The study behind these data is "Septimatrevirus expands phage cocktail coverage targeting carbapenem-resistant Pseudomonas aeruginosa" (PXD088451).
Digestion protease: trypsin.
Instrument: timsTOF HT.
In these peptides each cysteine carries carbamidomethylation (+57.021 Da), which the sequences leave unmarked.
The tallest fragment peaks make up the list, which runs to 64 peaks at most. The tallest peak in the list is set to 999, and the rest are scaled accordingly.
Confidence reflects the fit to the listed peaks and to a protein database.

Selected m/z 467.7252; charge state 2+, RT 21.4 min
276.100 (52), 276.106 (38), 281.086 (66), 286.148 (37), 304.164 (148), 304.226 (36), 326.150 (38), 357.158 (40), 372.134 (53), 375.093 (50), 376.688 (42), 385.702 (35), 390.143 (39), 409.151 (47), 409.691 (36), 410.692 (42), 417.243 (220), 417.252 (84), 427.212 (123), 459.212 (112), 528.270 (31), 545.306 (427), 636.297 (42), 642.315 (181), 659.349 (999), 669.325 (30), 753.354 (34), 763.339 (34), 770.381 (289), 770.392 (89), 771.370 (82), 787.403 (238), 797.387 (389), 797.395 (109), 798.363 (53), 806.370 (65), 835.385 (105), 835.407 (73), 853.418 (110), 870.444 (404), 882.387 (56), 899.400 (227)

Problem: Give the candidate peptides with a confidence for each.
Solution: M(ox)QNQLER - almost certain

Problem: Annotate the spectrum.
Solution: 304.16: y2, 417.24: y3, 545.31: y4, 659.35: y5, 787.40: y6, 276.10: b2, 390.14: b3, 286.15: y2-H2O, 528.27: y4-NH3, 642.32: y5-NH3, 770.38: y6-NH3, 372.13: b3-H2O, 459.21: p-NH3^2

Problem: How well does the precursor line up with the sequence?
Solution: m/z calculated: 467.7242. Resulting error: +2.2 ppm.

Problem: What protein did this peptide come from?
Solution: Virion protein (A0A6M4B745, Pseudomonas phage), residues 117 to 123.

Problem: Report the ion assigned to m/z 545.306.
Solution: The m/z 545.306 peak is y4, meaning the last 4 residues (QLER), charge 1+.